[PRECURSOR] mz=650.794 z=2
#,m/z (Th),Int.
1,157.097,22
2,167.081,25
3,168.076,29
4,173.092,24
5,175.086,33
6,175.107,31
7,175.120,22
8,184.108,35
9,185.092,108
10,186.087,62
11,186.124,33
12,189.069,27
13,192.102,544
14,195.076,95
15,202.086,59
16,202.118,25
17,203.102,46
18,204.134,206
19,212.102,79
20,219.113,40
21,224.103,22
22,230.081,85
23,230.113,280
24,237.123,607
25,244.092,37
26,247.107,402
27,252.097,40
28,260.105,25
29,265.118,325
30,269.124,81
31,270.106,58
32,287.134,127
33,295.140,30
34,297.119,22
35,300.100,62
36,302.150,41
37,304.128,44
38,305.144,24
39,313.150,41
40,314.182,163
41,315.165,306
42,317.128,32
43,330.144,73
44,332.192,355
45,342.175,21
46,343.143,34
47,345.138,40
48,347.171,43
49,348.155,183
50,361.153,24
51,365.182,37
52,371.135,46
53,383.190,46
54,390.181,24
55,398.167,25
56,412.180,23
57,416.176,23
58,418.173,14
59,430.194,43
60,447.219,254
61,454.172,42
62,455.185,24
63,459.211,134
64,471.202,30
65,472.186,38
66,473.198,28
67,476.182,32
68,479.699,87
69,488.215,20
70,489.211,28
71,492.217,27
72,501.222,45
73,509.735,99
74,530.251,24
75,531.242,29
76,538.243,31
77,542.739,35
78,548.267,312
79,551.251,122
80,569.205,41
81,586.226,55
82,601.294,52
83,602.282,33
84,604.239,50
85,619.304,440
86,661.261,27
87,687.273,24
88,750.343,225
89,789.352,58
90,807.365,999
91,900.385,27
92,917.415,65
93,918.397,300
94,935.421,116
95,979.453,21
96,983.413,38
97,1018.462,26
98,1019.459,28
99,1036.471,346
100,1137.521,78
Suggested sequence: YTTQGMATDQGK, 0.99
Mods: none
Matched intensity: 75%
Bonds covered: 10 of 11
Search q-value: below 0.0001
Source protein: Sarcosine oxidase, alpha subunit family (SPO1746, Q5LSM1)
Protein's organism: Ruegeria pomeroyi
Precursor neutral mass: 1299.573 Da
Order taken from the database: G11-K12
Peak annotations: y2 at 204.134 | y3 at 332.192 | y4 at 447.219 | y5 at 548.267 | y6 at 619.304 | y7 at 750.343 | y8 at 807.365 | y9 at 935.421 | y10 at 1036.471 | y11 at 1137.521 | b2 at 265.118 | b5 at 551.251 | y2-H2O at 186.124 | y3-H2O at 314.182 | y3-NH3 at 315.165 | y4-NH3 at 430.194 | y5-H2O at 530.251 | y5-NH3 at 531.242 | y6-H2O at 601.294 | y6-NH3 at 602.282 | y8-H2O at 789.352 | y9-H2O at 917.415 | y9-NH3 at 918.397 | y9-H2O++ at 459.211 | y10-H2O at 1018.462 | y10-H2O++ at 509.735 | b2-H2O at 247.107 | b3-H2O at 348.155 | a2 at 237.123 | int. AT at 173.092 | int. TT-CO at 175.107 | int. TT-H2O at 185.092 | int. QG at 186.087 | int. GM at 189.069 | int. TQ-CO at 202.118 | int. TT at 203.102 | int. TQ-H2O at 212.102 | int. TQ at 230.113 | int. DQ at 244.092 | int. GMA at 260.105 | int. TQG-H2O at 269.124 | int. TQG at 287.134 | int. QGM at 317.128 | int. TDQ at 345.138 | int. GMAT at 361.153 | int. ATDQ at 416.176 | int. TQGM at 418.173 | y10-H2O isotope at 1019.459

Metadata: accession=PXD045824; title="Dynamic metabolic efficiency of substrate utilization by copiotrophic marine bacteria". The study's record names Alteromonas macleodii and Ruegeria pomeroyi DSS-3. The sample: strain: DSS-3; material: cells; medium: acetate. Proteolysis: trypsin. Instrument used: Orbitrap Fusion.